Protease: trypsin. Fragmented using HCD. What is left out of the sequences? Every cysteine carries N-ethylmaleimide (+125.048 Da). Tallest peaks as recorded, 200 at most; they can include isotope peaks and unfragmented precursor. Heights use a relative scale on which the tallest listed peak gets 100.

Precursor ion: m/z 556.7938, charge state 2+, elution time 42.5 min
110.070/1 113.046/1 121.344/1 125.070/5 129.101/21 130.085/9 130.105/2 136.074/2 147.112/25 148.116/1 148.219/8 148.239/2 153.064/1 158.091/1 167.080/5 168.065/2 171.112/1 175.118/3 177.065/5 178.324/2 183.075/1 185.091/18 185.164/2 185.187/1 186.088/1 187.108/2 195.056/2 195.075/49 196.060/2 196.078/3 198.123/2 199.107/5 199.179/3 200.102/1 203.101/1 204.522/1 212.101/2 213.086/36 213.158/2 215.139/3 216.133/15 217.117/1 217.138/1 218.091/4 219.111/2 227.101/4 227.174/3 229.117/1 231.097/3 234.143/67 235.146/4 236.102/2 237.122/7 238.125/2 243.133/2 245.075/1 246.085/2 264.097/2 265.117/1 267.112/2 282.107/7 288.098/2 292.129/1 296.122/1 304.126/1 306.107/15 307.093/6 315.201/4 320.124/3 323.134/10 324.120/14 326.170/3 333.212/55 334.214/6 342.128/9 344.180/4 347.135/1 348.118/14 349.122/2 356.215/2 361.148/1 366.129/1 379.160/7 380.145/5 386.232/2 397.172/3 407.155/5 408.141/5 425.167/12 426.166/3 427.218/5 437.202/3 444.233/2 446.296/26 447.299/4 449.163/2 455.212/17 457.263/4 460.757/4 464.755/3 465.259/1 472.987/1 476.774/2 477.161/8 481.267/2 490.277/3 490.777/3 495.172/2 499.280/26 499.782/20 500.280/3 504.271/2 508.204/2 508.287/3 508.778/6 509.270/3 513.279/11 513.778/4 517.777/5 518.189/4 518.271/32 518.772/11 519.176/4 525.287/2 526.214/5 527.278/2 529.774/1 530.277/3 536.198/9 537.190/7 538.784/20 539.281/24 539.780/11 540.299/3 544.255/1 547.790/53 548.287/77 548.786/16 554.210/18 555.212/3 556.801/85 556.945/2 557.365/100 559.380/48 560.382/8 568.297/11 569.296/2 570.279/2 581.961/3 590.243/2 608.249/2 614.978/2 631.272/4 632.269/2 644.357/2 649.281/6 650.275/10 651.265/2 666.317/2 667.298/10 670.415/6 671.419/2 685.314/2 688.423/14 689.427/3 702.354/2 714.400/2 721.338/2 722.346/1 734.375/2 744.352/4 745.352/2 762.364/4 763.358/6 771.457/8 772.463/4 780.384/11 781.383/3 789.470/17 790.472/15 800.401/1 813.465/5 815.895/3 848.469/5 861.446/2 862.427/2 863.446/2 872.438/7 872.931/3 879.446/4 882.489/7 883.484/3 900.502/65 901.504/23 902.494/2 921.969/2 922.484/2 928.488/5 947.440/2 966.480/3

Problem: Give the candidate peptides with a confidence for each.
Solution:
  N(-nh3)PETELIVSK: fairly high, 90%

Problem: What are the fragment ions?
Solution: 129.101 y1-18, 130.085 y1-17, 130.105 y1-18 13C, 147.112 y1, 148.116 y1 13C, 167.080 a2, 177.065 b2-18, 185.164 internal IV-28, 187.108 internal VS, 195.075 b2, 196.078 b2 13C, 199.107 internal PE-28, 199.179 internal LI-28, 203.101 internal ET-28, 213.086 internal ET-18, 213.158 internal IV, 215.139 internal EL-28, 216.133 y2-18, 217.117 y2-17, 217.138 y2-18 13C, 227.101 internal PE, 227.174 internal LI, 231.097 internal ET, 234.143 y2, 235.146 y2 13C, 243.133 internal EL, 296.122 a3, 306.107 b3-18, 307.093 b3-17, 315.201 y3-18, 324.120 b3, 326.170 internal TEL-18, 333.212 y3, 334.214 y3 13C, 344.180 internal TEL, 356.215 internal ELI, 386.232 y7-18^2, 397.172 a4, 407.155 b4-18, 408.141 b4-17, 425.167 b4, 446.296 y4, 447.299 y4 13C, 457.263 internal TELI, 499.280 y9-18^2, 499.782 y9-18^2 13C, 500.280 y9-18^2 13C2, 508.287 y9^2, 526.214 a5, 536.198 b5-18, 537.190 b5-17, 547.790 prec-18^2, 548.287 prec-17^2, 548.786 prec-17^2 13C, 554.210 b5, 555.212 b5 13C, 559.380 y5, 560.382 y5 13C, 570.279 internal PETEL, 649.281 b6-18, 650.275 b6-17, 667.298 b6, 670.415 y6-18, 671.419 y6-18 13C, 688.423 y6, 689.427 y6 13C, 762.364 b7-18, 763.358 b7-17, 771.457 y7-18, 772.463 y7-18 13C, 780.384 b7, 781.383 b7 13C, 789.470 y7, 790.472 y7 13C, 861.446 b8-18, 862.427 b8-17, 879.446 b8, 900.502 y8-18, 901.504 y8-18 13C, 966.480 b9

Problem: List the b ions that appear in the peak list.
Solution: b2, b3, b4, b5, b6, b7, b8 and b9.

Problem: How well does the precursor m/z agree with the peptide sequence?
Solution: theoretical_mz=556.7953; error=-2.7 ppm.

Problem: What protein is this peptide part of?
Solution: Translation initiation factor eIF-5 (Rt10032_c17g5885, A0A511KNA7, Rhodotorula toruloides), residues 105 to 114 (other genes whose proteins hold it: 2).